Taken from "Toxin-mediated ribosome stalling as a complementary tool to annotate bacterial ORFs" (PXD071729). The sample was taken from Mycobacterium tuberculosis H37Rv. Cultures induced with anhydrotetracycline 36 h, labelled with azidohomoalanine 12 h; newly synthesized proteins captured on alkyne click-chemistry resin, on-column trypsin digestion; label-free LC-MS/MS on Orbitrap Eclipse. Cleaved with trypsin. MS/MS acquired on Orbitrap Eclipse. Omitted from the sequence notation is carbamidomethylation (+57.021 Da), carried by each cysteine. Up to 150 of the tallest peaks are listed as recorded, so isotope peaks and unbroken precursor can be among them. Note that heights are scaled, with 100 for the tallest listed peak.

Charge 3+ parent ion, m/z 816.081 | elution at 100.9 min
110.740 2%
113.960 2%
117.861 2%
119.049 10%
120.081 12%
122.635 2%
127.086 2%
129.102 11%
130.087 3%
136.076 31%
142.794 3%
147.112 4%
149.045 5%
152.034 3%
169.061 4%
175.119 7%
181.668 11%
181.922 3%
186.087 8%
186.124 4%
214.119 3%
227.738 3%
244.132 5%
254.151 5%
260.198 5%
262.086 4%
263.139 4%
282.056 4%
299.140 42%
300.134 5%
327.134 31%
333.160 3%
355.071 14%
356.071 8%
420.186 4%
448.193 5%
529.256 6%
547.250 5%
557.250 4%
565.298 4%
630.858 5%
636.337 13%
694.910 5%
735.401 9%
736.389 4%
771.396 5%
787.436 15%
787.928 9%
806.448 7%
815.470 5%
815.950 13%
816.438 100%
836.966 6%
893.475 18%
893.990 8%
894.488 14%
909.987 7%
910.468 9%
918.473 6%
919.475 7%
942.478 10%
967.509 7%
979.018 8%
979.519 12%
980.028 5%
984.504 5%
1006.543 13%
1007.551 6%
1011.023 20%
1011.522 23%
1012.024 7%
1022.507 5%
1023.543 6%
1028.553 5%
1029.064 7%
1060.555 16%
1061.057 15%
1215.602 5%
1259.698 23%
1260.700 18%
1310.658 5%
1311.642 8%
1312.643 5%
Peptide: YYVSM[Oxidation]NVADKPGVLSAVAAEFAK (near certain)
Mods: oxidation on M5
Chemical formula: C111H172N26O34S
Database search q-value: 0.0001
Source protein: Homoserine dehydrogenase (hom, P9WPX1)
Residues: 355-377
Species: Mycobacterium tuberculosis
Interpreted peaks: y1 at 147.112, y5 at 565.298, y6 at 636.337, y7 at 735.401, y8 at 806.448, y9 at 893.475, y13 at 1259.698, y16²⁺ at 787.436, y17²⁺ at 836.966, y18²⁺ at 893.990, y19²⁺ at 967.509, y20²⁺ at 1011.023, y21²⁺ at 1060.555, b2 at 327.134, y1-H2O at 129.102, y1-NH3 at 130.087, y20-CH4SO²⁺ at 979.018, y21-CH4SO²⁺ at 1028.553, a2 at 299.140, int(NV-CO) at 186.124, int(NV) at 214.119, int(PGV) at 254.151, int(M[Oxidation]N) at 262.086, int(YV) at 263.139, imm F at 120.081, imm Y at 136.076, y18²⁺+i at 894.488, y20-CH4SO²⁺+i at 979.519, y20-CH4SO²⁺+2i at 980.028, y20²⁺+i at 1011.522, y20²⁺+2i at 1012.024, y21²⁺+i at 1061.057, y13+i at 1260.700